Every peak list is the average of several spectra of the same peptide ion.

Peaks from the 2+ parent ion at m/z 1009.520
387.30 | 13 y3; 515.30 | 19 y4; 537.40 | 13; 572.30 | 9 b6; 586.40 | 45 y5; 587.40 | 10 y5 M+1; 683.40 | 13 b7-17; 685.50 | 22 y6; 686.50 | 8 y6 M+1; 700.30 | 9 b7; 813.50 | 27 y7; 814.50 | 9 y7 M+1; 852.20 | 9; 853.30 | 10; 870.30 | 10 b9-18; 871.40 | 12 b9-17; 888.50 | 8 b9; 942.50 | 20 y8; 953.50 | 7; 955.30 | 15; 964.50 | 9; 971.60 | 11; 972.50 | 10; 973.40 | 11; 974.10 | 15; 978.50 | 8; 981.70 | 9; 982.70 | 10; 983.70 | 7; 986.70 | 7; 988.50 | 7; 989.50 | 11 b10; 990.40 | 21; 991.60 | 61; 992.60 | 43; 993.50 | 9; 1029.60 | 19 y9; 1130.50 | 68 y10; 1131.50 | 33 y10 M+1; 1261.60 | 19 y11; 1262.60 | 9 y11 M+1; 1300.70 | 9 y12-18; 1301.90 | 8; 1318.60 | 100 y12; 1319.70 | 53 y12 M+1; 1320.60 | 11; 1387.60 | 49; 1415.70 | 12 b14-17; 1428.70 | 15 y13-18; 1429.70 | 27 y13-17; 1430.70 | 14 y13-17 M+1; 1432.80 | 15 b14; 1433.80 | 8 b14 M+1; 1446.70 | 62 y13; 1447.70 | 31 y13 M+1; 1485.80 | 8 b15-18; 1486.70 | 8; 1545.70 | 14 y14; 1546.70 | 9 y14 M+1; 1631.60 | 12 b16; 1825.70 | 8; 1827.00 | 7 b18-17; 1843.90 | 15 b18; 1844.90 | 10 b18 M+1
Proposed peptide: IGSTNVQGMTSEQVAQVLR
Assignment confidence: almost certain
Theoretical neutral mass: 2017.0262 Da; Matched intensity: 69%; Backbone bonds with an ion: 13 of 18; Taxon: Rattus norvegicus

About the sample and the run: Sample from Rattus norvegicus. Precursor fragmentation: CID. Expect fragment mass errors of up to 0.5 m/z.